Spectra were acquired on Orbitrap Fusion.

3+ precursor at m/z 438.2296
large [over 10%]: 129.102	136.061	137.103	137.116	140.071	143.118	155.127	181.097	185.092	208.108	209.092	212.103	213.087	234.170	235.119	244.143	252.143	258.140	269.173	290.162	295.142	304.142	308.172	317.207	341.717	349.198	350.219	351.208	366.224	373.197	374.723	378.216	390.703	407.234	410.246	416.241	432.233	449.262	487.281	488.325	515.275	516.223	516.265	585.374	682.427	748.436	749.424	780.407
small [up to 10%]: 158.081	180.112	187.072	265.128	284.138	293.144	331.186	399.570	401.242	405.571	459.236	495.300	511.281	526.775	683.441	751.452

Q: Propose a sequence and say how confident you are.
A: QPGIHPK[+8.0142]T[+79.9663]PNK[+8.0142], 99%

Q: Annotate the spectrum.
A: 137.116 (y1-H2O); 366.224 (y3); 449.262 (y4-H3PO4); 234.170 (int(PK[+8.0142])); 209.092 (b2-NH3); 515.275 (b5-H2O); 235.119 (int(HP)); 682.427 (y6-H3PO4); 378.216 (b4-H2O); 410.246 (y7-H3PO4^2+); 308.172 (int(GIH)); 155.127 (y1); 208.108 (b2-H2O); 585.374 (y5-H3PO4); 516.265 (b5-NH3); 212.103 (int(PN)); 341.717 (y6-H3PO4^2+); 749.424 (b7-NH3); 748.436 (b7-H2O); 390.703 (y6^2+); 780.407 (y6); 258.140 (b5-H2O^2+); 432.233 (parent-H2O^3+); 269.173 (y2); 374.723 (b7-H2O^2+); 252.143 (y2-NH3); 349.198 (y3-NH3); 495.300 (y9-H3PO4^2+); 265.128 (b3-H2O); 405.571 (parent-H3PO4^3+); 683.441 (y6-H3PO4 iso1); 459.236 (y7^2+)

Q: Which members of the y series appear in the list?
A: y1, y2, y3, y6 and y7.

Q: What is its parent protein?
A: Histone RNA hairpin-binding protein (SLBP, Q14493), residues 164 to 174.

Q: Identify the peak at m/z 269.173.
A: m/z 269.173 is assigned as y2, that is, the last 2 residues (NK), charge 1+.

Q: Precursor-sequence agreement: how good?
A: Error -0.1 ppm vs. calculated m/z 438.2297.